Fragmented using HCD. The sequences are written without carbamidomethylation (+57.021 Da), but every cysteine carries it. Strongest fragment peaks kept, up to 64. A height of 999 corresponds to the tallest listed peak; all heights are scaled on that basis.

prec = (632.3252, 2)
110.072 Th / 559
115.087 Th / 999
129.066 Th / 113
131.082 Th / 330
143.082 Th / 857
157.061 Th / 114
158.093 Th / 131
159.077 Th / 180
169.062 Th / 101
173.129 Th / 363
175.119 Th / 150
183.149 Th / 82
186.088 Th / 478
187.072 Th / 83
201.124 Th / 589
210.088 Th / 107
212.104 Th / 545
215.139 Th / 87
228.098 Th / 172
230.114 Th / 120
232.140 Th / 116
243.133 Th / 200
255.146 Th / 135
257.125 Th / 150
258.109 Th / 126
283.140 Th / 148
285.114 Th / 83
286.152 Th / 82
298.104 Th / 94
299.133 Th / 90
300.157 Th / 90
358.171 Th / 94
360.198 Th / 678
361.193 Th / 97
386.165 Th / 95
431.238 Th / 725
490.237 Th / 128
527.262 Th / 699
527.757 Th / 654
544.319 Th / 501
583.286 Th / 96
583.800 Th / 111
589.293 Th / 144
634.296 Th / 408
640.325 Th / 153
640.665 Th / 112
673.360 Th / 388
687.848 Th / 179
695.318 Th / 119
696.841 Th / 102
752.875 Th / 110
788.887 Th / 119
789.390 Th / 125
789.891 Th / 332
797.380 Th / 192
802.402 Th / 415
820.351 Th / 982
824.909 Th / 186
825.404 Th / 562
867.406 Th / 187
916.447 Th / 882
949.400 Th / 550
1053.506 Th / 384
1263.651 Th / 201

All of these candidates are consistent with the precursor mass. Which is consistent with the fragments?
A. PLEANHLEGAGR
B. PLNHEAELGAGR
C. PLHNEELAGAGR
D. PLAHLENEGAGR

Answer: C
Totals of matched b and y ions: 6 for A, 8 for B, 11 for C and 6 for D.

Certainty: very high, 99%
Fragment ions: 916.447 [y9], 431.238 [y5], 527.262 [y10++], 360.198 [y4], 110.072 [immonium H], 544.319 [y6], 186.088 [GAG internal], 802.402 [y8], 673.360 [y7], 1053.506 [y10], 1263.651 [precursor], 257.125 [AGAG internal], 175.119 [y1], 158.093 [y1-NH3], 232.140 [y2], 583.800 [y11++], 183.149 [a2], 286.152 [y3-NH3]